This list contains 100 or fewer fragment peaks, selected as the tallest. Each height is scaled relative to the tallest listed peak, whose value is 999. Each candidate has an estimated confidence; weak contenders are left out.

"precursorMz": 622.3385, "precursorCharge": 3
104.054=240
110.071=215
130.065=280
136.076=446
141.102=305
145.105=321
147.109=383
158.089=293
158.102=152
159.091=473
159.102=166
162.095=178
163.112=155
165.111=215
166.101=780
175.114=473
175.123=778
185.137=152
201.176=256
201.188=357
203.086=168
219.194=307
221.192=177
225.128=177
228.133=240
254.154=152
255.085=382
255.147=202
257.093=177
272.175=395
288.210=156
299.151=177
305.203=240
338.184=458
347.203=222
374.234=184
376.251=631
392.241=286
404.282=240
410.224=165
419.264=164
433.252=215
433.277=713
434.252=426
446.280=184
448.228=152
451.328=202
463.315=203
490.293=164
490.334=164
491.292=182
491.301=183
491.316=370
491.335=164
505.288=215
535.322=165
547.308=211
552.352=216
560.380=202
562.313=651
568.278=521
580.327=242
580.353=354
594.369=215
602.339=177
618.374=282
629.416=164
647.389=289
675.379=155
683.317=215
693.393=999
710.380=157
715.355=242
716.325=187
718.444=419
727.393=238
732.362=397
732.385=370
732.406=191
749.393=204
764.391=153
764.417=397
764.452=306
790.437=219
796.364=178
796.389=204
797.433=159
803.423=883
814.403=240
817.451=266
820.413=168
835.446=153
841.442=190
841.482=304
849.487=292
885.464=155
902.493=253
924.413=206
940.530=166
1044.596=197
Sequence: (itraq8)-SVMAAAQVAGLNC(cam)LR
Assignment confidence: near certain
Mods: an iTRAQ 8-plex tag on the N-terminus and carbamidomethylation on C13
Intensity explained: 23%
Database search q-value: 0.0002
Protein: Heat shock protein family A (Hsp70) member 4 like (HSPA4L, A0ABI7XGG8)
Location: 285-299
Species: Felis catus
What each peak is: y3 = 448.228; y5(2+) = 338.184; y6 = 732.385; y7 = 803.423; y8 = 902.493; b1 = 392.241; b2 = 491.316; b4 = 693.393; b5 = 764.417; y1-NH3 = 158.089; y6-NH3 = 715.355; y8-NH3 = 885.464; b4-H2O = 675.379; b6-H2O = 817.451; b8-H2O = 1044.596; a2 = 463.315; a3 = 594.369; int(VAG) = 228.133; immonium M = 104.054

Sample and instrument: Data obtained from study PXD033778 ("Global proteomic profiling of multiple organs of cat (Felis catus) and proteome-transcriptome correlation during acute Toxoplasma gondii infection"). The sample material stems from Felis catus. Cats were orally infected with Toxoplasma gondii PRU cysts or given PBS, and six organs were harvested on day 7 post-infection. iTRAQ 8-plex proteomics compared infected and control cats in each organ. Sample details: time: 7 days post-infection. Digestion: trypsin. Analysis was carried out on TripleTOF 5600.